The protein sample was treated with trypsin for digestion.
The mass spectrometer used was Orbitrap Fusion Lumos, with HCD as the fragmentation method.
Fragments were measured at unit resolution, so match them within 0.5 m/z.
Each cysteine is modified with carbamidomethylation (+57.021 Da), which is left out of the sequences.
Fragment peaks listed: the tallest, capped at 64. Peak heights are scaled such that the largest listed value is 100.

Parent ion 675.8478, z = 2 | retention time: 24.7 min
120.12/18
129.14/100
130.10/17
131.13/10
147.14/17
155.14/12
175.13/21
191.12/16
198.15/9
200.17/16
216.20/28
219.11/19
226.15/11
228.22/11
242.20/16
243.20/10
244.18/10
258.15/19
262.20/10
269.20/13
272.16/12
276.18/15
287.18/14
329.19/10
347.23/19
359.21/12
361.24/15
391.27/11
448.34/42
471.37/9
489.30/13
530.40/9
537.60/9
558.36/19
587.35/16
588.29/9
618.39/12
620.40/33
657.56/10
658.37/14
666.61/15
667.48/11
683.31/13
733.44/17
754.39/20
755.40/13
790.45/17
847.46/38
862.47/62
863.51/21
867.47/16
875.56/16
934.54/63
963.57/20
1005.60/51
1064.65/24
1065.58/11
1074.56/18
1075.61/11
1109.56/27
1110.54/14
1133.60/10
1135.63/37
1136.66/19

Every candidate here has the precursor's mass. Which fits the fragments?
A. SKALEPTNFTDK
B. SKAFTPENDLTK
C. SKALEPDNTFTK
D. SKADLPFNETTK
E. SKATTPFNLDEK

It's E: SKATTPFNLDEK. Counting the matched b and y ions gives 6 for A, 7 for B, 5 for C, 5 for D and 14 for E.

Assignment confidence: 99%
Fragment annotation:
ion	m/z
imm. F	120.12
y1-18	129.14
y1	147.14
b2-18	198.15
b2	216.20
b3-18	269.20
y2	276.18
b3	287.18
y3	391.27
b5-18	471.37
b5	489.30
a6	558.36
y5	618.39
b7	733.44
b8	847.46
y7	862.47
y7 isotope	863.51
y8	963.57
y9	1064.65
y9 isotope	1065.58
y10	1135.63
y10 isotope	1136.66